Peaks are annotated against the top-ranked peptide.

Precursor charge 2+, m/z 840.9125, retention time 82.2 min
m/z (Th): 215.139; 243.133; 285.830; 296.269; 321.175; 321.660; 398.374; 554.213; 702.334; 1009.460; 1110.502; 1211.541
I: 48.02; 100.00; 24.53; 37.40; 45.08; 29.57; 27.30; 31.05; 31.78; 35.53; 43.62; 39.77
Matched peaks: {"y3+": 321.175, "y9+": 1009.460, "y10+": 1110.502, "y11+": 1211.541, "b2+": 243.133, "a2+": 215.139}
Call: LEVQTTM[Oxidation]NQDALSSK
Confidence: probable, 90%
Also possible: none
Elemental formula: C68H117N19O28S
Theoretical neutral mass: 1679.8036 Da
Mass error: +4.1 ppm
Cleavages seen: 5 of 14
Protein: Superoxide dismutase (LOC112295719, A0A2K1IXZ4)
Residues: 167-181
Taxon: Physcomitrium patens
Order not fixed by the main ion series: L1-E2, V3-Q4, M7-L12, S13-K15

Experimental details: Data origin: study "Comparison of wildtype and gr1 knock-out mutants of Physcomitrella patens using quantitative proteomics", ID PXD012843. The specimen is from Physcomitrium patens. Experimental condition: material: protonema; treatment: high light; time: 1 h; mixed genotypes: wild type background (plastid roGFP2 sensor line) and gr1 knockout. Enzymatic digestion was performed using trypsin. Spectra from Q Exactive, fragmentation method HCD.